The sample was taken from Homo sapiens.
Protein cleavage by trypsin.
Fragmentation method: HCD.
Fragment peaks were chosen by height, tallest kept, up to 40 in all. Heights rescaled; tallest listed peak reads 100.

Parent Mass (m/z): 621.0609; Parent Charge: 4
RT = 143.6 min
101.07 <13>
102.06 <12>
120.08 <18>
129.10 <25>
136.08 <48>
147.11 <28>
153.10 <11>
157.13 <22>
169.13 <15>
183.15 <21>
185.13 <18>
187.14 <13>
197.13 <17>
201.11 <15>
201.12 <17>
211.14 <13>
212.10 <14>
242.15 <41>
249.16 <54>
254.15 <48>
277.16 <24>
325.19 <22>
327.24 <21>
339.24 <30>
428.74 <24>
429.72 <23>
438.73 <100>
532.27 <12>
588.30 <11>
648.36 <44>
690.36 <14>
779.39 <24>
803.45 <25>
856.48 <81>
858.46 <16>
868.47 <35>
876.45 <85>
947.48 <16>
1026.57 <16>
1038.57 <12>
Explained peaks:
101.07 immonium Q
102.06 immonium E
129.10 y1-18
136.08 immonium Y
147.11 y1
157.13 LA-28 internal
183.15 PL-28 internal
185.13 LA internal
201.12 LS internal
211.14 PL internal
212.10 GGP internal
249.16 a2
277.16 b2
325.19 GGPL internal
429.72 y8-18^2
438.73 y8^2
532.27 b5-18
648.36 y6
779.39 y7
876.45 y8
947.48 y9
Call: YLSSVSSQETQGGPLAPMTGTIEK [0.90]
PTMs: none; Elemental formula: C106H173N27O39S; Share of listed intensity explained: 58%; Cleavages seen: 6 of 23; From protein: Methylcrotonoyl-CoA carboxylase subunit alpha, mitochondrial (MCCC1, Q96RQ3); Neutral mass: 2480.214 Da; Order taken from the database: Y1-L2, S3-L15, T19-E23